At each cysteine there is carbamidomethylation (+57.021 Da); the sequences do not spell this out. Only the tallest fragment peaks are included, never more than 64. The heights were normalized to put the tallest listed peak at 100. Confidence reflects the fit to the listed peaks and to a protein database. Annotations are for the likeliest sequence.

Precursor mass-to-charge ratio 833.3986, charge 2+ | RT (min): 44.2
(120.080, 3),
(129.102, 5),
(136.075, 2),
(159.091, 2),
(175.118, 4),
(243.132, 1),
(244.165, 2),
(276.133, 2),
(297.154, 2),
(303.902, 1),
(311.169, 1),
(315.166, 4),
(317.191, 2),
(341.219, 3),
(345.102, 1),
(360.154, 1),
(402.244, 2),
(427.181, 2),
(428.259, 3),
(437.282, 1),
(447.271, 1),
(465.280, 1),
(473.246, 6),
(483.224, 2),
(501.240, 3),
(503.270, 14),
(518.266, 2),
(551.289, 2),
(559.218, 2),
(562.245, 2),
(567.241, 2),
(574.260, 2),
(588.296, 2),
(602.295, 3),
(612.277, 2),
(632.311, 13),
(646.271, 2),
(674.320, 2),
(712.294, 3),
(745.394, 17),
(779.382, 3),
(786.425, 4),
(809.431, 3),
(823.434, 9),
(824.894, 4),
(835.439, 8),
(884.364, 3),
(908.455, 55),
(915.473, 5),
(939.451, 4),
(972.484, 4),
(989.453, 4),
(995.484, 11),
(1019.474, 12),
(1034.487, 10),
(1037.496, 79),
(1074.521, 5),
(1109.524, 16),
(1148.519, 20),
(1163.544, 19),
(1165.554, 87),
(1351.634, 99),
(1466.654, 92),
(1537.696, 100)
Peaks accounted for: {"imm. Y": 136.075, "imm. W": 159.091, "y1": 175.118, "int. LE": 243.132, "b3-H2O": 297.154, "b3": 315.166, "y3": 317.191, "a4": 473.246, "b4": 501.240, "y4": 503.270, "b5-NH3": 612.277, "y5": 632.311, "y6": 745.394, "y7": 908.455, "b8": 1034.487, "y8": 1037.496, "y9-NH3": 1148.519, "y9": 1165.554, "y10": 1351.634, "y11": 1466.654, "y12": 1537.696}
Candidates, best first:
1. KADWQEYLEWAAR, 99%
Elemental formula: C77H108N20O22; Monoisotopic mass: 1664.7947 Da; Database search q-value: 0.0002; Measured neutral mass: 1664.783 Da; Stretches of unproven order: none

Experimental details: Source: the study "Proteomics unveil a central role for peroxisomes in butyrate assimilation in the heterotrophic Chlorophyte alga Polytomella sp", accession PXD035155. Organism: Polytomella sp. SAG 198.80. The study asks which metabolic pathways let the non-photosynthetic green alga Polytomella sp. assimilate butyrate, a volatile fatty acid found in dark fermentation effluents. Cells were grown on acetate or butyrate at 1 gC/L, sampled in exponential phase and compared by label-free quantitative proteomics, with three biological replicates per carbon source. Conditions of this sample: strain: SAG 198.80; material: cells; medium: HAP medium with acetate (1 gC/L); time: exponential growth phase. The peptides result from digestion with trypsin. Which instrument? Q Exactive HF.